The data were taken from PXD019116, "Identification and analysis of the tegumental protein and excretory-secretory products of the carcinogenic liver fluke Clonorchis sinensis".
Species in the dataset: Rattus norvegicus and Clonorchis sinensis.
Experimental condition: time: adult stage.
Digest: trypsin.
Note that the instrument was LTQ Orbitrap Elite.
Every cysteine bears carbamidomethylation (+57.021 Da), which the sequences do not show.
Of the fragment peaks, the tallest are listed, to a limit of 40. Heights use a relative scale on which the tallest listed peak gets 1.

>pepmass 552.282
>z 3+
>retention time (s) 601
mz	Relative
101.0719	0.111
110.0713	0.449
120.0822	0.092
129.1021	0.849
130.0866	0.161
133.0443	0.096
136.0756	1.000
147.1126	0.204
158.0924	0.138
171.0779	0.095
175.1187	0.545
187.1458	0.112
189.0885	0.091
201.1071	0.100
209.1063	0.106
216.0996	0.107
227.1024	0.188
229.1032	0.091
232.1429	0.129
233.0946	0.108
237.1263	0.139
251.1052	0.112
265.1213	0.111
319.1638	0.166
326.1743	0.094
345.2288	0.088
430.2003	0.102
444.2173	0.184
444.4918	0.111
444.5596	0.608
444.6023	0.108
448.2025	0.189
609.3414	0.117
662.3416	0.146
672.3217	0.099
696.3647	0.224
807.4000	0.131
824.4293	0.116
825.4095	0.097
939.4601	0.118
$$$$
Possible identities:
1. TSSKPEVTYTIEGDK | fairly confident
Theoretical neutral mass: 1653.8097 Da
Backbone bonds with an ion: 6 of 14
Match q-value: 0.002
Organism: Clonorchis sinensis
Peptide ends: one end was not made by the enzyme
Stretches of unproven order: T1-S2, S3-T8, T10-I11, G13-D14
What each peak is:
- 147.1126: y1
- 319.1638: y3
- 448.2025: y4
- 662.3416: y6
- 825.4095: y7
- 189.0885: b2
- 129.1021: y1-H2O
- 130.0866: y1-NH3
- 430.2003: y4-H2O
- 807.4000: y7-H2O
- 171.0779: b2-H2O
- 326.1743: int PEV
- 136.0756: imm Y